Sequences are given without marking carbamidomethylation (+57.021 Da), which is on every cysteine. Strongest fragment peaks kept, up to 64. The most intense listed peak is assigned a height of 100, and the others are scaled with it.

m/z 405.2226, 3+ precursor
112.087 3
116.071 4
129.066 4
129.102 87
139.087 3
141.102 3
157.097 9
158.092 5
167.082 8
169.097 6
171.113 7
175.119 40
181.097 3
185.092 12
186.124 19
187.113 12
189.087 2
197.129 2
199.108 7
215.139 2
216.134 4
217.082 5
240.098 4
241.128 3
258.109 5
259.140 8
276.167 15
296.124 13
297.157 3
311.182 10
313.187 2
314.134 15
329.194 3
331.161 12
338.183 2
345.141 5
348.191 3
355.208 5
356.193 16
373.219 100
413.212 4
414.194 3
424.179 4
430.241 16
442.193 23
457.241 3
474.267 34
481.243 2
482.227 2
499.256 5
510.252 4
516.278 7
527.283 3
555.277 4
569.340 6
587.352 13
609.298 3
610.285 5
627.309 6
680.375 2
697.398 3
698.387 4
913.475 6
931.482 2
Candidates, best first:
1. GKPSEQLTPTR (98%)
Modifications: none; Formula: C51H88N16O18; Error: -0.2 ppm; Precursor neutral mass: 1212.646 Da; Order not fixed by the main ion series: G1-K2, S4-E5
What each peak is:
  112.087 imm R-NH3
  157.097 int(PS-CO)
  158.092 y1-NH3
  167.082 int(PS-H2O)
  169.097 b2-NH3
  171.113 int(TP-CO)
  175.119 y1
  181.097 int(TP-H2O)
  185.092 int(PS)
  186.124 b2
  187.113 y3++
  189.087 int(SE-CO)
  197.129 int(LT-H2O)
  199.108 int(TP)
  215.139 int(LT)
  217.082 int(SE)
  240.098 int(EQ-H2O)
  258.109 int(EQ)
  259.140 y2-NH3
  276.167 y2
  296.124 int(PSE-H2O)
  313.187 int(KPS)
  314.134 int(PSE)
  345.141 int(SEQ)
  355.208 y3-H2O
  356.193 y3-NH3
  373.219 y3
  442.193 int(PSEQ)
  457.241 y4-NH3
  474.267 y4
  481.243 b5-H2O
  482.227 b5-NH3
  499.256 b5
  555.277 int(PSEQL)
  569.340 y5-H2O
  587.352 y5
  609.298 b6-H2O
  610.285 b6-NH3
  627.309 b6
  697.398 y6-H2O
  698.387 y6-NH3
  913.475 y8-H2O
  931.482 y8

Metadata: Experimental condition: run type: standard. MS2 fragmentation method: HCD. Sample: chemically synthesised peptides.